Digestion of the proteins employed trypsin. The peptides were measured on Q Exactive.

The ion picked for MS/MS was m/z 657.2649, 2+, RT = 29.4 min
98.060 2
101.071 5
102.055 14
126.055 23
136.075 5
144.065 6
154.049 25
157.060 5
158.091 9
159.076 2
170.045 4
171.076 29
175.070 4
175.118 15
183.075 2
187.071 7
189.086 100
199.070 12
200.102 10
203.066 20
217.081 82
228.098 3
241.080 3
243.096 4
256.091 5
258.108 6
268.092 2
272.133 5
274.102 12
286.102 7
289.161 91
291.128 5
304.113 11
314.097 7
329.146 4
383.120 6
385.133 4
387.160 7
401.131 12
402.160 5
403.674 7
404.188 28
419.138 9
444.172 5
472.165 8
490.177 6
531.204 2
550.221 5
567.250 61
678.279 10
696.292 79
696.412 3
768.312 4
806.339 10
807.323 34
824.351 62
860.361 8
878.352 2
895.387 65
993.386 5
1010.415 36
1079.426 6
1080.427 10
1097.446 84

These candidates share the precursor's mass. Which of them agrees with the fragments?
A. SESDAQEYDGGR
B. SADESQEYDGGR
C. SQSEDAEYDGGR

Pick A, SESDAQEYDGGR.

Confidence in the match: 99%
Ion assignments:
101.071 imm(Q)
102.055 imm(E)
136.075 imm(Y)
158.091 y1-NH3
159.076 internal DA-CO
175.070 internal SD-CO
175.118 y1
187.071 internal DA
189.086 a2
199.070 b2-H2O
200.102 internal AQ
203.066 internal SD
217.081 b2
256.091 internal SDA-H2O
258.108 internal QE
272.133 y3-NH3
274.102 internal SDA
286.102 b3-H2O
289.161 y3
304.113 b3
329.146 internal AQE
387.160 y4-NH3
401.131 b4-H2O
402.160 internal SDAQ
403.674 y7-H2O++
404.188 y4
419.138 b4
444.172 internal DAQE
472.165 b5-H2O
490.177 b5
550.221 y5-NH3
567.250 y5
678.279 y6-H2O
696.292 y6
806.339 y7-H2O
807.323 y7-NH3
824.351 y7
895.387 y8
993.386 y9-NH3
1010.415 y9
1079.426 y10-H2O
1080.427 y10-NH3
1097.446 y10